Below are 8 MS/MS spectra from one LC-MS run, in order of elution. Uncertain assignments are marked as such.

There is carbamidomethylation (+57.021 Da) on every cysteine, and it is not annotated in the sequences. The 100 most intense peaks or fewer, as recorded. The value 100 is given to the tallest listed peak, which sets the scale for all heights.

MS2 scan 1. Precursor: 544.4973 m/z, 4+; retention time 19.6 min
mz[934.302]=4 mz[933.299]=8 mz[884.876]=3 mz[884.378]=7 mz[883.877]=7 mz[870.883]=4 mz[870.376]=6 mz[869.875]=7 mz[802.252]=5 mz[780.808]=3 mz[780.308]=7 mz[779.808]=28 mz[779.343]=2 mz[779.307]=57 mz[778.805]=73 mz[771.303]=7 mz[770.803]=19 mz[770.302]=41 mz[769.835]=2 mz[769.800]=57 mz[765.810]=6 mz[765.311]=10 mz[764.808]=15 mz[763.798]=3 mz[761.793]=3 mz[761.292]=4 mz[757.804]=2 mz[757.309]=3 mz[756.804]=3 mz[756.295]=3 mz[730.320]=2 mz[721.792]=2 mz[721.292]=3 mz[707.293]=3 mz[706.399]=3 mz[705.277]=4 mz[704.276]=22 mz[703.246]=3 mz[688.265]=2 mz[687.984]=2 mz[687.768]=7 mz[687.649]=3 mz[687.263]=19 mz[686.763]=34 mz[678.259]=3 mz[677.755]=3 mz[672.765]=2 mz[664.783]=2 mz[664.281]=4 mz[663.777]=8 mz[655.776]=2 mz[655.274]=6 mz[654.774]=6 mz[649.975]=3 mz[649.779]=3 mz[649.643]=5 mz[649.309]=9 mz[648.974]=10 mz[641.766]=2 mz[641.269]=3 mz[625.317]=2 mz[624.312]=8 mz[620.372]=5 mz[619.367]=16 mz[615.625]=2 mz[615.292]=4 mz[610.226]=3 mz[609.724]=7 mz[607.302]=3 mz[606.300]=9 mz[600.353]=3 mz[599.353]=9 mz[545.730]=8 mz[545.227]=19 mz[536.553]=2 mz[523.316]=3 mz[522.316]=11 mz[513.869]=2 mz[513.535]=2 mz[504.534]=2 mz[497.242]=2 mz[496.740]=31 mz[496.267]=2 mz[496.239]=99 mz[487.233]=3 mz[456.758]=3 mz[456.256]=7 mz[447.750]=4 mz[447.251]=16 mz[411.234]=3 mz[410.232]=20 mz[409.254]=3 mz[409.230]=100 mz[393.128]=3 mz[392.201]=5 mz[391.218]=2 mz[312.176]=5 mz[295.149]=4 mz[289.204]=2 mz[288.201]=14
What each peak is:
- y2-NH3, 295.149
- y2, 312.176
- y3-H2O, 391.218
- y3-NH3, 392.201
- y3, 409.230
- y3 M+1, 410.232
- y3 M+2, 411.234
- y4, 522.316
- y4 M+1, 523.316
- b9 2+, 609.724
- b9 2+ M+1, 610.226
- y15 3+, 615.292
- y15 3+ M+1, 615.625
- y5, 619.367
- y5 M+1, 620.372
- y16 3+, 648.974
- y16 3+ M+1, 649.309
- y16 3+ M+2, 649.643
- y16 3+ M+3, 649.975
- b11-H2O 2+, 677.755
- b11-H2O 2+ M+1, 678.259
- b11 2+, 686.763
- b11 2+ M+1, 687.263
- b11 2+ M+2, 687.768
- b11 2+ M+3, 688.265
- y6, 706.399
- b13-H2O 2+, 769.800
- b13-H2O 2+ M+1, 770.302
- b13-H2O 2+ M+2, 770.803
- b13-H2O 2+ M+3, 771.303
- b13 2+, 778.805
- b13 2+ M+1, 779.307
- b13 2+ M+2, 779.808
- b13 2+ M+3, 780.308
- b15 2+, 883.877
- b15 2+ M+1, 884.378
- b15 2+ M+2, 884.876
- b7, 933.299
- b7 M+1, 934.302
Best match: DDTSRY[Phospho]DERPGPSPLPHR (probable)
Bonds covered: 10 of 17; Measured neutral mass: 2173.960 Da

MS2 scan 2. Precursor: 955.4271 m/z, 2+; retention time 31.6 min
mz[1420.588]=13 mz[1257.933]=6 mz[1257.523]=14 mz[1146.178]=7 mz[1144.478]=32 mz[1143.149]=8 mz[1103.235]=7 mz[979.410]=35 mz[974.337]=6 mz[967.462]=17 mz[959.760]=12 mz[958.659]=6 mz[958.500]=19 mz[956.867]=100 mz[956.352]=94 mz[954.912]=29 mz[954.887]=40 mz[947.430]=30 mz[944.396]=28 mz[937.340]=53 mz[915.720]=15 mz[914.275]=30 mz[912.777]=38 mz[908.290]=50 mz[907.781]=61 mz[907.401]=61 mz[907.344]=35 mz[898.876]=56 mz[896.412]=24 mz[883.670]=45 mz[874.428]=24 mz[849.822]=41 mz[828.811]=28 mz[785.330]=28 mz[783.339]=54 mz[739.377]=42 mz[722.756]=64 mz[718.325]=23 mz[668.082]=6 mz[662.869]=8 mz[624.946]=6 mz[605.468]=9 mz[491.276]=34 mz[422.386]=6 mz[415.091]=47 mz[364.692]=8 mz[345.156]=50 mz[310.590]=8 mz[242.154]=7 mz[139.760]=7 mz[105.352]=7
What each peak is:
- y6, 785.330
- b7, 896.412
- y15 2+, 898.876
- b8, 967.462
- y11, 1257.523
- y12, 1420.588
Best match: INVYYNEATGGNY[Phospho]VPR (probable)
Bonds covered: 6 of 15; Measured neutral mass: 1908.840 Da

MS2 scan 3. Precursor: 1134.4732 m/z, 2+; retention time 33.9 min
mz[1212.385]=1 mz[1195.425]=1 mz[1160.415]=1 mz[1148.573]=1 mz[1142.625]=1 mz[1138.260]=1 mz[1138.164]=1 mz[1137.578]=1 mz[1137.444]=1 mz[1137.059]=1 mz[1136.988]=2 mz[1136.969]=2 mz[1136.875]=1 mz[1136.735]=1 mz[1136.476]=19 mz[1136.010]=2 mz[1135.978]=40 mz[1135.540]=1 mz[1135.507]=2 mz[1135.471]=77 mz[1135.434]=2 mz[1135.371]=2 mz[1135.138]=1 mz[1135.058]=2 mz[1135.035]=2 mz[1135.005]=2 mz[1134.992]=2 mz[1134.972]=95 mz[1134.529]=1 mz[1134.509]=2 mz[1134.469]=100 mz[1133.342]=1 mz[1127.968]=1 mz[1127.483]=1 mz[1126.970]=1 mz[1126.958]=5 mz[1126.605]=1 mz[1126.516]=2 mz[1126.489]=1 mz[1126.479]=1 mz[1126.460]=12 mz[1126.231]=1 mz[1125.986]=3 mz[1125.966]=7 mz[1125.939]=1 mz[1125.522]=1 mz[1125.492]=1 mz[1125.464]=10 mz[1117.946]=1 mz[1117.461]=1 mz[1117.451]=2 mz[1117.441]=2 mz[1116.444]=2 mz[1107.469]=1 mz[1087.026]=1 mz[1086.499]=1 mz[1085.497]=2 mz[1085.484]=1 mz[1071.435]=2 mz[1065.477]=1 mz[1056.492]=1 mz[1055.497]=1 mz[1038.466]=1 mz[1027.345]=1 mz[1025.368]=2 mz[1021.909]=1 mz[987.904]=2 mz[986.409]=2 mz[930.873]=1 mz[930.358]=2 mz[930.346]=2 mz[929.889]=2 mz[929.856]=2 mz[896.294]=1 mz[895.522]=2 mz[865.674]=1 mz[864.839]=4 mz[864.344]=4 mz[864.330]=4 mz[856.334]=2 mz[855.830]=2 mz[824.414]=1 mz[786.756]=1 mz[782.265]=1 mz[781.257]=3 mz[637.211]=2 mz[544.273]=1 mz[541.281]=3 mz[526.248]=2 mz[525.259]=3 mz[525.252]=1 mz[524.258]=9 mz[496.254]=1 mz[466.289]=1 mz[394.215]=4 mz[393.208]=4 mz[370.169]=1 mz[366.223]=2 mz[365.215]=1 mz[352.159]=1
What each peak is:
- b4-NH3, 393.208
- b5-NH3, 524.258
- b5-NH3 M+1, 525.259
- b5, 541.281
- y4, 637.211
- y6, 781.257
- y6 M+1, 782.265
- y15-NH3 2+, 855.830
- y15-NH3 2+ M+1, 856.334
- y15 2+, 864.330
- y15 2+ M+1, 864.839
- y7, 896.294
- y16 2+, 929.856
- y16 2+ M+1, 930.358
- y17 2+, 986.409
- y18 2+, 1021.909
- b10-H2O, 1055.497
- b10-H2O M+1, 1056.492
- precursor-H3PO4 2+, 1085.484
- precursor-H2O 2+, 1125.464
- precursor-NH3 2+, 1125.939
- precursor 2+, 1134.469
- precursor 2+ M+1, 1134.972
- y10, 1195.425
Best match: QPAIMPGQSYGLEDGSCSY[Phospho]K (favoured); QPAIMPGQSYGLEDGSCS[Phospho]YK (outside chance)
Measured neutral mass: 2266.932 Da

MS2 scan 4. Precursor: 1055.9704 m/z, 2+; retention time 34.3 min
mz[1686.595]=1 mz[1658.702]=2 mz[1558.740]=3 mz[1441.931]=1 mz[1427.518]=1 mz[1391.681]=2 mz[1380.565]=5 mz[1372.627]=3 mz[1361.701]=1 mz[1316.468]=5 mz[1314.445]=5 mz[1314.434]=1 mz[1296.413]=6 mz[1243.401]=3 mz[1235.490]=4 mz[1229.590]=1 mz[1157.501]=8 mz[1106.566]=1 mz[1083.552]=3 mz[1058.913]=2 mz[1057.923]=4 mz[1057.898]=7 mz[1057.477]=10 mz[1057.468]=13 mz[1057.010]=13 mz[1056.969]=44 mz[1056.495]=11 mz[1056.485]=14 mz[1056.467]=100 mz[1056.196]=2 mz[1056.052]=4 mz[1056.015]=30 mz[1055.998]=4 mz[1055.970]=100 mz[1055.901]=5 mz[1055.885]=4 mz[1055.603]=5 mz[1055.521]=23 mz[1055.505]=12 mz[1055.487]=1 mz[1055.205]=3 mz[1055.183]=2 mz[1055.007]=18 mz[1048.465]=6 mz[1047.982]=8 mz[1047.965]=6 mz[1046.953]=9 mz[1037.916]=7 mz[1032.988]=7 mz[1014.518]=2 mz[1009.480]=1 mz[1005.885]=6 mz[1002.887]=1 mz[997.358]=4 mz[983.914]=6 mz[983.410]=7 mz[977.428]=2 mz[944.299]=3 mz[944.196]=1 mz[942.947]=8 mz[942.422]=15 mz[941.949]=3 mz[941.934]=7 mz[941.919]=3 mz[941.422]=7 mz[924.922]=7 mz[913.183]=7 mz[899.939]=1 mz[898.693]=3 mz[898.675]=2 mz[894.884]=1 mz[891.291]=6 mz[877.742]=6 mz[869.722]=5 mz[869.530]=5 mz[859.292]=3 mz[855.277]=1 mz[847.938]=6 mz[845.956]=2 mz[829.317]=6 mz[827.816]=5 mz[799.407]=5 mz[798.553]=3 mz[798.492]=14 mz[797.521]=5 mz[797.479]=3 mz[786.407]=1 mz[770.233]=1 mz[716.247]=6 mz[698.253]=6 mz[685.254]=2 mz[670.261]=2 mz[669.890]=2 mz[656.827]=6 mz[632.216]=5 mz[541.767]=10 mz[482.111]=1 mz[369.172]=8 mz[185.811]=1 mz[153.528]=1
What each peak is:
- a6, 670.261
- b6, 698.253
- y7, 797.479
- y16 2+, 941.422
- y16 2+ M+1, 941.919
- precursor-H2O 2+, 1046.953
- precursor 2+, 1055.970
- b11, 1243.401
- b12-H2O, 1296.413
- b12, 1314.445
Best match: TGAPQY[Phospho]GSY[Phospho]GTAPVNLNIK (uncertain); TGAPQY[Phospho]GS[Phospho]YGTAPVNLNIK (outside chance)
Measured neutral mass: 2109.926 Da

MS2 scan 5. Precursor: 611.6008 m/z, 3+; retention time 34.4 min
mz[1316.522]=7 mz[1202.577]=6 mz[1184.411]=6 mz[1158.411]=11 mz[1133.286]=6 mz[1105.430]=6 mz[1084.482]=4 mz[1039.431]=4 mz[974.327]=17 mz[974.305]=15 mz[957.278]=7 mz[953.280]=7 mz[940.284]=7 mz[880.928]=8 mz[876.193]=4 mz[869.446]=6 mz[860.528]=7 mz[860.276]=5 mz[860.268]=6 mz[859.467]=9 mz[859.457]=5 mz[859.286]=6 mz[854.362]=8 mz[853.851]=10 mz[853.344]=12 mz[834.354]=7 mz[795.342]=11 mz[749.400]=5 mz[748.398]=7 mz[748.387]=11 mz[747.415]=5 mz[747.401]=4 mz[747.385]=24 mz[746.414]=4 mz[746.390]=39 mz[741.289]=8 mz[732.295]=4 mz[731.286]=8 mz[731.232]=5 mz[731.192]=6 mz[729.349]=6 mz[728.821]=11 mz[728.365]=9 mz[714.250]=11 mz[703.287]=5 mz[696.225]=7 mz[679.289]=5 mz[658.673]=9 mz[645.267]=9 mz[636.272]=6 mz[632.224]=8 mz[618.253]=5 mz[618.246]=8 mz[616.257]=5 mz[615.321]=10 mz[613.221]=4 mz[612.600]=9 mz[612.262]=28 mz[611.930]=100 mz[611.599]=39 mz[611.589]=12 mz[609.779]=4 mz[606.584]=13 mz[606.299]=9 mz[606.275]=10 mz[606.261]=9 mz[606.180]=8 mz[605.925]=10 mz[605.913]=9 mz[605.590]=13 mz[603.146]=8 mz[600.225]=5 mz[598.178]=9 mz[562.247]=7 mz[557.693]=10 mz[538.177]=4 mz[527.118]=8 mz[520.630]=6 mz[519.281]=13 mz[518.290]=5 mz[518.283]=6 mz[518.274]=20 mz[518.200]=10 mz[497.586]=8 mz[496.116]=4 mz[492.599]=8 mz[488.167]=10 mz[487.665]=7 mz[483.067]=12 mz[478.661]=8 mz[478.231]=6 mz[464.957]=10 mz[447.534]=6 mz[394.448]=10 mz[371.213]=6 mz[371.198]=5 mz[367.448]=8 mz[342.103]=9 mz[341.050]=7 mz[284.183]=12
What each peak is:
- y3, 371.198
- b7-H2O 2+, 478.661
- b7 2+, 487.665
- internal-DEEN, 488.167
- y4, 518.274
- y4 M+1, 519.281
- b5-NH3, 600.225
- precursor-H2O 3+, 605.590
- precursor-NH3 3+, 605.913
- precursor-H2O 3+ M+1, 605.925
- precursor-H2O 3+ M+2, 606.261
- precursor 3+, 611.599
- b6-NH3, 714.250
- y6-H2O, 728.365
- y11-H2O 2+, 728.821
- y6-NH3, 729.349
- b6, 731.286
- b6 M+1, 732.295
- y6, 746.390
- y12 2+, 795.342
- y7, 859.467
- b7-NH3, 957.278
- b7, 974.305
- y8-H2O, 1084.482
- b9-H2O, 1184.411
Best match: KDDEENY[Phospho]LDLFSHK (probable)
Bonds covered: 6 of 13; Measured neutral mass: 1831.781 Da

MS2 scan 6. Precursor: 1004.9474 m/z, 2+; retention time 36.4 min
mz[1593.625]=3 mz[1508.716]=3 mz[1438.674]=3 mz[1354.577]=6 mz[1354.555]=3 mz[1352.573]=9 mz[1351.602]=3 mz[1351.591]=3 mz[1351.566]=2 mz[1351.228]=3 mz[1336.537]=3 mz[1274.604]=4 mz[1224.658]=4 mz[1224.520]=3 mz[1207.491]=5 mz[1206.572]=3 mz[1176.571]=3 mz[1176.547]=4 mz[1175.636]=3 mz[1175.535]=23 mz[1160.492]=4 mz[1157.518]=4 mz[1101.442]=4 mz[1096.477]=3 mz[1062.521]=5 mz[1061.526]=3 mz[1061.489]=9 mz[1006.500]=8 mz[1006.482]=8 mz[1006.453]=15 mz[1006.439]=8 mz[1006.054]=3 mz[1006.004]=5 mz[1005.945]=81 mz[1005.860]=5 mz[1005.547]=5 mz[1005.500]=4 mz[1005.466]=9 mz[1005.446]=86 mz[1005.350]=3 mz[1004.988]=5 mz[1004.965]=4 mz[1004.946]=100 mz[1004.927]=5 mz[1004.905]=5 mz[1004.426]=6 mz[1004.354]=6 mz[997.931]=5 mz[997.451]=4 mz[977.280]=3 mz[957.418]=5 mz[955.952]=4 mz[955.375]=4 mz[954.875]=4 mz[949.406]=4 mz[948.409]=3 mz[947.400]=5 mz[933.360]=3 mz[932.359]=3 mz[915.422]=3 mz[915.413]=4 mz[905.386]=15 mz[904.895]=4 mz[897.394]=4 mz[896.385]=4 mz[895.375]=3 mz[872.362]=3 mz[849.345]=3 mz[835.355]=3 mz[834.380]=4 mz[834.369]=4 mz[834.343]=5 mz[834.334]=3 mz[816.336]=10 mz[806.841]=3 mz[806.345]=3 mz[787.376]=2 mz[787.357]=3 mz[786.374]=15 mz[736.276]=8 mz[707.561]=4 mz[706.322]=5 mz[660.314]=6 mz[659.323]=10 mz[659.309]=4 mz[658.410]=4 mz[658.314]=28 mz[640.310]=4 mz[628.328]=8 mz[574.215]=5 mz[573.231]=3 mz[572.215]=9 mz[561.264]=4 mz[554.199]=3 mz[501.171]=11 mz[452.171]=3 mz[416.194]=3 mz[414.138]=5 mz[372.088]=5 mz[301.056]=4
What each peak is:
- b4, 501.171
- b5-H2O, 554.199
- y5, 561.264
- b5, 572.215
- y6-H2O, 640.310
- y6, 658.314
- y6 M+1, 659.323
- y7, 786.374
- y7 M+1, 787.376
- a7, 806.345
- b7-H2O, 816.336
- b7, 834.343
- y15-NH3 2+, 896.385
- y8-NH3, 897.394
- y15 2+, 904.895
- precursor-H3PO4 2+, 955.952
- precursor 2+, 1004.946
- y9, 1061.489
- y10-H2O, 1157.518
- y10, 1175.535
- y10 M+1, 1176.547
- y11, 1274.604
- b11, 1351.566
- y13, 1508.716
Best match: SLGY[Phospho]AYVNFQQPADAER (secure)
Bonds covered: 9 of 16; Measured neutral mass: 2007.880 Da

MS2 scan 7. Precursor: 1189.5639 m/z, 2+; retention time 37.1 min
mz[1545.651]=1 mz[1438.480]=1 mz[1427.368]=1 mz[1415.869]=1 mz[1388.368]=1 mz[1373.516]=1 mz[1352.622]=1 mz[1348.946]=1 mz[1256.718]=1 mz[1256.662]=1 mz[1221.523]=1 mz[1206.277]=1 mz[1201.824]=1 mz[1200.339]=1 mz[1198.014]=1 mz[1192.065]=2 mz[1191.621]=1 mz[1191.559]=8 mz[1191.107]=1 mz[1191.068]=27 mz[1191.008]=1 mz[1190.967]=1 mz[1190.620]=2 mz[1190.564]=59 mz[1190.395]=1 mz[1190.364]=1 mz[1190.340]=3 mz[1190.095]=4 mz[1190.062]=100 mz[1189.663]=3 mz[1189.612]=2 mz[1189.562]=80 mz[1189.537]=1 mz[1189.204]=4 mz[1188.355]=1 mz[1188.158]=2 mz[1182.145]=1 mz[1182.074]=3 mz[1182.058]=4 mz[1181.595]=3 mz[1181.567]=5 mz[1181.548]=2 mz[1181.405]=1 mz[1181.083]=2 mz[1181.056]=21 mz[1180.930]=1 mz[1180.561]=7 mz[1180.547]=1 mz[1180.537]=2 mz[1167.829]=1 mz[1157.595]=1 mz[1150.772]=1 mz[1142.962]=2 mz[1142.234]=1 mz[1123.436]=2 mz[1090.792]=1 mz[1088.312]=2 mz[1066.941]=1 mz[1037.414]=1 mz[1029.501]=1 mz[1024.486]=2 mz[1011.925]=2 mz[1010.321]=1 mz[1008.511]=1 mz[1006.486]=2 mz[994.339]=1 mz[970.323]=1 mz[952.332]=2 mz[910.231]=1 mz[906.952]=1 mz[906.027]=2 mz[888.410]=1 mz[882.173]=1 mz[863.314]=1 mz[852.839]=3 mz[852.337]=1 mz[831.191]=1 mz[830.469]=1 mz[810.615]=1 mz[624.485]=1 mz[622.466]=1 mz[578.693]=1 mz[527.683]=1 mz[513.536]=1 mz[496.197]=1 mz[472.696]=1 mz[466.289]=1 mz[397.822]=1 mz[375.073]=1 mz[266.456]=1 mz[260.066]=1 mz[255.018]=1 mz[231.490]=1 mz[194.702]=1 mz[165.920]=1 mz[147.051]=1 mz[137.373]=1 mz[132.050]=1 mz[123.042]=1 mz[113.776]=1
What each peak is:
- y9, 1029.501
- y10, 1157.595
- precursor-H2O 2+, 1180.537
- precursor 2+, 1189.537
- y11, 1256.662
Best match: ETTYY[Phospho]DVLGVKPNATQEELK (outside chance); ETTY[Phospho]YDVLGVKPNATQEELK (outside chance)
Measured neutral mass: 2377.113 Da

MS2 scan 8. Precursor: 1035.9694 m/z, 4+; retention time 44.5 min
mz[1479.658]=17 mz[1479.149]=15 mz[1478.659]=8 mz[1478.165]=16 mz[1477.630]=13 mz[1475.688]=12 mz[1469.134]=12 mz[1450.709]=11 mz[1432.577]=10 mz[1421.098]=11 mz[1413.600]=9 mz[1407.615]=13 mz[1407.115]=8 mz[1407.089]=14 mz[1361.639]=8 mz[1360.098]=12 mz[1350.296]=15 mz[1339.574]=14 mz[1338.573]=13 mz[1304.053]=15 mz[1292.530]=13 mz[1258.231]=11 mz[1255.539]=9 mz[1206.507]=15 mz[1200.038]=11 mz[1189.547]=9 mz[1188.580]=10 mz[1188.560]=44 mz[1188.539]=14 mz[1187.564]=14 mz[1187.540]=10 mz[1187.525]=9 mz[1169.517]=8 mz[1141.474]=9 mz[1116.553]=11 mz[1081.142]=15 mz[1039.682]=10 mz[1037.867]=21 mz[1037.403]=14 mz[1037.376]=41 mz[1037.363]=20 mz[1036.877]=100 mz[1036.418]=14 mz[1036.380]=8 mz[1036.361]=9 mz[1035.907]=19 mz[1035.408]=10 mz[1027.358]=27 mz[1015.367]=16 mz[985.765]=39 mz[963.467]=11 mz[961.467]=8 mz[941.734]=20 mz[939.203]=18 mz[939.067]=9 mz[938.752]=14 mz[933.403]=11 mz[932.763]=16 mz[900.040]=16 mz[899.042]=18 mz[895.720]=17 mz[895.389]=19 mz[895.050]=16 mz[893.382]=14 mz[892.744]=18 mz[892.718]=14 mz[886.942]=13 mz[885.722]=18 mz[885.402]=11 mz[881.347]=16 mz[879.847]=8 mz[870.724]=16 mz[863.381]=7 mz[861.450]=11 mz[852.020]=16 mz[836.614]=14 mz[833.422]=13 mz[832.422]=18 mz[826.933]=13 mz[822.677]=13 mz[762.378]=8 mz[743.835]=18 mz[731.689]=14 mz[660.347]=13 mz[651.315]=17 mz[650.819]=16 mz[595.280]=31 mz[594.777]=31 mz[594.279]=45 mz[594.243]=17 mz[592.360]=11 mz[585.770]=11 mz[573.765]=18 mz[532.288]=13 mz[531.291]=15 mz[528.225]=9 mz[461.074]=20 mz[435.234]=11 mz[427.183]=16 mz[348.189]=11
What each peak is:
- b6, 531.291
- y11-NH3 2+, 585.770
- y11 2+, 594.279
- y11 2+ M+1, 594.777
- y11 2+ M+2, 595.280
- y12 2+, 650.819
- y12 2+ M+1, 651.315
- y8, 832.422
- y8 M+1, 833.422
- y9, 961.467
- b21 2+, 1141.474
- y11-H2O, 1169.517
- y11, 1187.564
- y21-NH3 2+, 1200.038
- b24 2+, 1304.053
- b25-H2O 2+, 1338.573
- b26 2+, 1421.098
- b27-NH3 2+, 1469.134
- b27 2+, 1477.630
Best match: AAPPPPALT[Phospho]PDSQTVDSSCKT[Phospho]PEVSFLPEEATEEAGVR (outside chance); AAPPPPALT[Phospho]PDS[Phospho]QTVDSSCKTPEVSFLPEEATEEAGVR (outside chance); AAPPPPALT[Phospho]PDSQTVDS[Phospho]SCKTPEVSFLPEEATEEAGVR (outside chance); AAPPPPALT[Phospho]PDSQTVDSS[Phospho]CKTPEVSFLPEEATEEAGVR (outside chance)
Measured neutral mass: 4139.848 Da

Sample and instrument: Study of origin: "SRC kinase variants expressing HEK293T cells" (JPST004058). Derived from Homo sapiens. Lysate digested with EasyPep Mini kit; phosphopeptides enriched with High-Select TiO2 kit; LC-MS/MS. Recorded for this sample: strain: HEK293T; material: cell lysate; extract: TiO2 phosphopeptide enrichment. The protease used was trypsin.